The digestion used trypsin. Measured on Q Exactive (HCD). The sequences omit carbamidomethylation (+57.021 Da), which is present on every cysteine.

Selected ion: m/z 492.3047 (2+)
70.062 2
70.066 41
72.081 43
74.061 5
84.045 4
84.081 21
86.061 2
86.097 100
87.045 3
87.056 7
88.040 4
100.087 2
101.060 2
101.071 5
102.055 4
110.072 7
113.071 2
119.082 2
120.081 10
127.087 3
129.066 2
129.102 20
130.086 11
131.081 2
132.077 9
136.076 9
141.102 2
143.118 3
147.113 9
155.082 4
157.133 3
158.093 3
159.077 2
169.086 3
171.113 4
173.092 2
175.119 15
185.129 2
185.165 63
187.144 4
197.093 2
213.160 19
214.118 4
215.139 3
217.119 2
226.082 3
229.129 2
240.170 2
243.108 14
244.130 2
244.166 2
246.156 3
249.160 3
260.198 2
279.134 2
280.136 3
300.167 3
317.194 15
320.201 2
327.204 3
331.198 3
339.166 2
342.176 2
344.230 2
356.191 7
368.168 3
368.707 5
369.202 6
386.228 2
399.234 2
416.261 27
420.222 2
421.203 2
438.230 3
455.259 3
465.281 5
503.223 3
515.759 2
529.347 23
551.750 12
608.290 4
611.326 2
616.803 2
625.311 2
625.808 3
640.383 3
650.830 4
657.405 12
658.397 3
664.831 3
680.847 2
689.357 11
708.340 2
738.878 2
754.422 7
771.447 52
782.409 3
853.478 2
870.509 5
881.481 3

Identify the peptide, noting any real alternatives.
LVNQLVAAR
Estimated confidence: 99%
Competing matches: none found

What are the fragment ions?
Imm-V 72.081
Imm-Q-17 84.045
Imm-L/I 86.097
Imm-N 87.056
Imm-Q 101.071
int VA-28 143.118
y1-17 158.093
int VA 171.113
y1 175.119
a2 185.165
b2 213.160
int VN 214.118
y2-17 229.129
int NQ 243.108
y2 246.156
y3-17 300.167
y3 317.194
b3 327.204
int VNQ 342.176
int NQL 356.191
y7^2 386.228
y4-17 399.234
y4 416.261
b4 455.259
y5 529.347
y6-17 640.383
y6 657.405
y7-17 754.422
y7 771.447
y8 870.509

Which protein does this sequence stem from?
YqeY-like protein (ANACAC_02740, B0MGM2, Anaerostipes caccae), residues 156 to 164.

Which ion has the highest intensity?
m/z 86.097 is labelled Imm-L/I, which refers to the immonium ion of leucine or isoleucine.

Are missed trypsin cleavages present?
None.

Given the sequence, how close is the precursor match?
Error +2.5 ppm vs. calculated m/z 492.3035.